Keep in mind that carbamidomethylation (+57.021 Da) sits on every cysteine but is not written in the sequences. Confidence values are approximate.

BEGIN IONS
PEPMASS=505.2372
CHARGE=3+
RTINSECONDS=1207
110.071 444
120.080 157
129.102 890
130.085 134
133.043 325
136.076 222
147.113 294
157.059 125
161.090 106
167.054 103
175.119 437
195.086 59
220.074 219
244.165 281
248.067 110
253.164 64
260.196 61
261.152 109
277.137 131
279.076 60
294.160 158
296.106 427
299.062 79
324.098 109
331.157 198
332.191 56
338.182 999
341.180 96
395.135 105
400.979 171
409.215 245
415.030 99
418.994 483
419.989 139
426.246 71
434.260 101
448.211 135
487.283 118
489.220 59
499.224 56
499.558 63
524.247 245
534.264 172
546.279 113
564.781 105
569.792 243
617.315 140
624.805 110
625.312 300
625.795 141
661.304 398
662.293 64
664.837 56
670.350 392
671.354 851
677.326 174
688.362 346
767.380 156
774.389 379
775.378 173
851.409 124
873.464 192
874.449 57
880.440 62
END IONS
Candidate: CSQAGHVLHDYAR
Assignment confidence: secure, 99%
Theoretical neutral mass: 1512.6892 Da
Precursor mass error: +0.4 ppm
Intensity explained: 34%
Source protein: E3 SUMO-protein ligase RanBP2 (100120774, A0A7M7H287)
Species: Nasonia vitripennis
Observed mass: 1512.690 Da
Order not fixed by the main ion series: G5-H6, Y11-A12
Interpreted peaks: {"y1": 175.12, "y3": 409.22, "y4": 524.25, "y5": 661.30, "y5^2+": 331.16, "y6": 774.39, "y7": 873.46, "y9^2+": 534.26, "y10^2+": 569.79, "y12^2+": 677.33, "b2": 248.07, "y11-18^2+": 624.81, "y11-17^2+": 625.31, "a1": 133.04, "a2": 220.07, "precursor-18^3+": 499.22, "precursor-17^3+": 499.56, "Imm-H": 110.07, "Imm-Y": 136.08}

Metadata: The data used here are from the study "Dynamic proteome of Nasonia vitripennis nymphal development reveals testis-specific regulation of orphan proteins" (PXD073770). Derived from Nasonia vitripennis. Protease for the digest: trypsin. Run on Q Exactive HF.